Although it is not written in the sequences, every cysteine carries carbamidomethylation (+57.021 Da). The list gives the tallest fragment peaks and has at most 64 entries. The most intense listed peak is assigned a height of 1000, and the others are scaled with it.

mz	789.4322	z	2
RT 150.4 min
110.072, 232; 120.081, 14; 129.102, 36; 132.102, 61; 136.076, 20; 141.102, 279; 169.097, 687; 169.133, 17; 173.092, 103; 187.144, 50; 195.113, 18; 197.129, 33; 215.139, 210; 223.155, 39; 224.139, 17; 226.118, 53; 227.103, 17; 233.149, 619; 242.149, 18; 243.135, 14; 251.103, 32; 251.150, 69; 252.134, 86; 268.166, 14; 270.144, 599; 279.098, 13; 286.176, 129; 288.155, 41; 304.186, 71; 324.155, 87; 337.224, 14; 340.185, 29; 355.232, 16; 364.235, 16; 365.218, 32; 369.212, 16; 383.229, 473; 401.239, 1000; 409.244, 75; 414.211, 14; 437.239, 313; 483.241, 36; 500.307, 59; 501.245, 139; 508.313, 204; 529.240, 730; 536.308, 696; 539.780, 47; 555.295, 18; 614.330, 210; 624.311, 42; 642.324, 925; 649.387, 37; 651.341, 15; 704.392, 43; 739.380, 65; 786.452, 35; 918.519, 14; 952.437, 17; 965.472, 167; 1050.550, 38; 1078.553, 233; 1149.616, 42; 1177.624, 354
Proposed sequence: DYLHLPPEIVPATL [0.99]
Molecular formula: C75H116N16O21 | Bond coverage: 10 of 13 | Order taken from the database: D1-Y2, L3-H4, P7-E8
Fragment annotation: 401.239 = y4 | 642.324 = b5 | 529.240 = b4 | 536.308 = internal PPEIV | 169.097 = internal PA | 233.149 = y2 | 270.144 = internal PAT | 383.229 = y4-H2O | 1177.624 = b10 | 437.239 = internal LPPE | 141.102 = internal PA-CO | 1078.553 = b9 | 110.072 = Imm-H | 614.330 = a5 | 215.139 = y2-H2O | 965.472 = b8 | 501.245 = a4 | 286.176 = y3-H2O | 173.092 = internal AT | 324.155 = internal PPE | 252.134 = internal PAT-H2O | 304.186 = y3 | 251.150 = internal LH | 739.380 = b6 | 132.102 = y1 | 500.307 = y5 | 539.780 = b9(2+) | 624.311 = b5-H2O | 223.155 = internal LH-CO | 483.241 = b8(2+) | 197.129 = internal VP | 251.103 = a2 | 340.185 = internal PEI | 136.076 = Imm-Y | 195.113 = internal PP | 227.103 = internal PE | 169.133 = internal VP-CO | 369.212 = internal VPAT | 364.235 = internal LHL | 414.211 = internal YLH | 243.135 = internal EI | 268.166 = internal VPA | 279.098 = b2

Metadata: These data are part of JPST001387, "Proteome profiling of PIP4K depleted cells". Sample from Homo sapiens. Sample conditions: strain: U2OS; material: cells. Proteins were cut into peptides with trypsin. Spectra were acquired on Q Exactive.